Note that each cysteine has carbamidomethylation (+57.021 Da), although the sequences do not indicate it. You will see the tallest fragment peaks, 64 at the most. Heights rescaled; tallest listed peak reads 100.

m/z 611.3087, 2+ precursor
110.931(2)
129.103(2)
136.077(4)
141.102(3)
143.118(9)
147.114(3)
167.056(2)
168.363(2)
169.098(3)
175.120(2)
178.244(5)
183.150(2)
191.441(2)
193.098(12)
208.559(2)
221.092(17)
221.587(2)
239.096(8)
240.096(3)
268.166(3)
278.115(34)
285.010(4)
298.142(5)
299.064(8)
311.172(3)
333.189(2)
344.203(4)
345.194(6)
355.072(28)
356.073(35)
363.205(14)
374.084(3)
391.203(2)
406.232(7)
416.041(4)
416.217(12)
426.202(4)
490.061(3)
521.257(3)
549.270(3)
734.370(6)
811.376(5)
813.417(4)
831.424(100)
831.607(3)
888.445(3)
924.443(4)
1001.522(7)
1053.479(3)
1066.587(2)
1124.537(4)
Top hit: GYGIPNVDTSAK - high, 99%
Formula: C53H84N14O19 | Precursor mass error: -0.7 ppm | Intensity explained: 57% | Bonds covered: 7 of 11 | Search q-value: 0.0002 | Source protein: Ras protein let-60 (let-60, P22981) | Location: 136-147 | Species: Caenorhabditis elegans | Neutral mass: 1220.603 Da
Peak identities: 129.103 is y1-H2O | 136.077 is immonium Y | 147.114 is y1 | 193.098 is a2 | 221.092 is b2 | 268.166 is GIP internal | 278.115 is b3 | 311.172 is PNV internal | 363.205 is a4 | 391.203 is b4 | 406.232 is y4 | 416.217 is y8(2+) | 426.202 is PNVD internal | 521.257 is y5 | 734.370 is y7 | 813.417 is y8-H2O | 831.424 is y8 | 1001.522 is y10

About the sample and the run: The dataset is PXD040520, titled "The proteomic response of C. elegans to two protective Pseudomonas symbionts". organism=Caenorhabditis elegans. Conditions of this sample: material: whole body; genotype: wild type; treatment: Pseudomonas lurida MYb11; time: 12 h post L4 (young adult); medium: peptone-free medium plates. Digest: trypsin. Note that the data were acquired on Orbitrap Fusion Lumos with HCD fragmentation.